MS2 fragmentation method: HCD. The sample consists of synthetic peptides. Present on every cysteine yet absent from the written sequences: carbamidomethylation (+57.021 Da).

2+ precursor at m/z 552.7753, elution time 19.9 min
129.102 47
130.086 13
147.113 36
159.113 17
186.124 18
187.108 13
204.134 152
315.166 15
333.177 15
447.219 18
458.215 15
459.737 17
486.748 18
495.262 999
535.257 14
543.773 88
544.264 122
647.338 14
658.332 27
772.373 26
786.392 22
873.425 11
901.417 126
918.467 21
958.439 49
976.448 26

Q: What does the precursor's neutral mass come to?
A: By the relation M = (m/z − 1.00728) × 2, M is 1103.536 Da.

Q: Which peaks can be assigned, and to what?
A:
  147.11 y1 +K
  204.13 y2 +G
  333.18 y3 +E
  447.22 y4 +N
  647.34 y6 +TV
  495.26 y8++ +WR
  458.22 b3 +DWR
  658.33 b5 +TV
  772.37 b6 +N
  901.42 b7 +E
  958.44 b8 +G
  129.10 y1-H2O
  130.09 y1-NH3
  186.12 y2-H2O
  187.11 y2-NH3
  315.17 y3-H2O
  486.75 y8-NH3++
  873.43 a7
  543.77 p-H2O++
  544.26 p-NH3++

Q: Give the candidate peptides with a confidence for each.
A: DWRTVNEGK
Match probability: 0.99

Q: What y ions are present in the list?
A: y1, y2, y3, y4, y6 and y8.

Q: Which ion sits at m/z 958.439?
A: The signal at m/z 958.439 is annotated b8: the first 8 residues (DWRTVNEG), charge 1+.

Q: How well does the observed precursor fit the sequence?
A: Theoretical m/z 552.7753; mass error +0.1 ppm.

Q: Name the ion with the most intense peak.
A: It is y8++ at m/z 495.262: the last 8 residues (WRTVNEGK), charge 2+.